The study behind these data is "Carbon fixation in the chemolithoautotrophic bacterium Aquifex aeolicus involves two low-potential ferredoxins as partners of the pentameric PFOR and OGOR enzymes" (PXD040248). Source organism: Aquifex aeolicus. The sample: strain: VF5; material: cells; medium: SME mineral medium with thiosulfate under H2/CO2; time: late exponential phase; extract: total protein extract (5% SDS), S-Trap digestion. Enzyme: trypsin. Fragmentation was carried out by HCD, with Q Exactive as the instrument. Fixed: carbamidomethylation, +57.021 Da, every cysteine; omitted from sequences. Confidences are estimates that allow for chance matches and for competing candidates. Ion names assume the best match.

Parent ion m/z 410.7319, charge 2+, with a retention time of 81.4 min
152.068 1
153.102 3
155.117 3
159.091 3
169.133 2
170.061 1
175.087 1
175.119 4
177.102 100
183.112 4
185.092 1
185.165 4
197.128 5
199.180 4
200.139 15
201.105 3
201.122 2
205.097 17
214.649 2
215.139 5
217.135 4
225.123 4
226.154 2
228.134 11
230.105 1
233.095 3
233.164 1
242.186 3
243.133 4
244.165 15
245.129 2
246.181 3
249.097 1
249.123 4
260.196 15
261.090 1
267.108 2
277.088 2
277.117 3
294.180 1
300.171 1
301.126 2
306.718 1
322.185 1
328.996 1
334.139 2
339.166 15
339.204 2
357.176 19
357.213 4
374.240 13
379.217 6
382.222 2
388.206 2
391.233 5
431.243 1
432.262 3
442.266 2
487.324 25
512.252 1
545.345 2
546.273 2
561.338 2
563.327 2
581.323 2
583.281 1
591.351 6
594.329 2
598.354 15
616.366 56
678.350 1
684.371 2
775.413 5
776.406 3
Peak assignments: 260.196 -> y2 +LK, 374.240 -> y3 +N, 487.324 -> y4 +L, 244.165 -> y4++, 616.366 -> y5 +E, 382.222 -> y6++ +F, 205.097 -> b2 +GF, 334.139 -> b3 +E, 242.186 -> y2-H2O, 357.213 -> y3-NH3, 598.354 -> y5-H2O, 300.171 -> y5-NH3++, 177.102 -> a2, 200.139 -> internal LN-CO, 215.139 -> internal EL-CO, 225.123 -> internal EL-H2O, 228.134 -> internal LN, 243.133 -> internal EL, 249.123 -> internal FE-CO, 277.117 -> internal FE, 339.166 -> internal ELN-H2O, 357.176 -> internal ELN
Possible identities:
1) GFELNLK 99%
PTMs: none
Chemical formula: C38H61N9O11
Calculated mass: 819.4491 Da
Intensity explained: 74%
Bond coverage: 5 of 6
Taxon: Aquifex aeolicus
Measured neutral mass: 819.449 Da